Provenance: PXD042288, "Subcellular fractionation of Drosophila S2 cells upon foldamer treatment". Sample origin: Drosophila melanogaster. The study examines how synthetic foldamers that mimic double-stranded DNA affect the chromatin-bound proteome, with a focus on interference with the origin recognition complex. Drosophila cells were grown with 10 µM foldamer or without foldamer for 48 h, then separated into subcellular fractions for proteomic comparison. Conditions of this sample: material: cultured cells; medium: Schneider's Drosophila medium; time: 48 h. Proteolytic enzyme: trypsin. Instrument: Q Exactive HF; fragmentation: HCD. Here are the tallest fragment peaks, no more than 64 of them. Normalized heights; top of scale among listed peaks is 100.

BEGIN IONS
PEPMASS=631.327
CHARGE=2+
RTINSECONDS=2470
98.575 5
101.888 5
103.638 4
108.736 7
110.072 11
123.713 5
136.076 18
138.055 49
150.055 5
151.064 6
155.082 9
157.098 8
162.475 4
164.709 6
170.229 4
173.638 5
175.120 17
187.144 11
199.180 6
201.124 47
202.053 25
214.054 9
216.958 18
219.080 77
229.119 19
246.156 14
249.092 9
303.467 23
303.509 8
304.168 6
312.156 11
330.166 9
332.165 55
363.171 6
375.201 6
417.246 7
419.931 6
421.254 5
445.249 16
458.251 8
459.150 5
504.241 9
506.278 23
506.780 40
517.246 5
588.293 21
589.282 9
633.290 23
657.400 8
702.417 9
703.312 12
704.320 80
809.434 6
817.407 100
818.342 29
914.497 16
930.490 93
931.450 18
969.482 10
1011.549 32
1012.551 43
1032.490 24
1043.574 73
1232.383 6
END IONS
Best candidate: AM[Oxidation]ILLAEEEAR, 0.99
Modified residues: oxidation on M2; Formula: C53H92N14O19S; Calculated mass: 1260.6384 Da; Intensity explained: 46%; Bond coverage: 9 of 10; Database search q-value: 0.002; Source protein: IP13321p (Dmel\CG15784, Q9W4C1); Protein positions: 70-80; Measured neutral mass: 1260.639 Da; Cleavage: one end was not made by the enzyme
Fragment annotation: b2-CH4SO (155.082) | y1 (175.120) | b2 (219.080) | y2 (246.156) | a3 (304.168) | b3 (332.165) | y3 (375.201) | b4 (445.249) | y4 (504.241) | y5 (633.290) | y6 (704.320) | y7 (817.407) | y8 (930.490) | y9 (1043.574)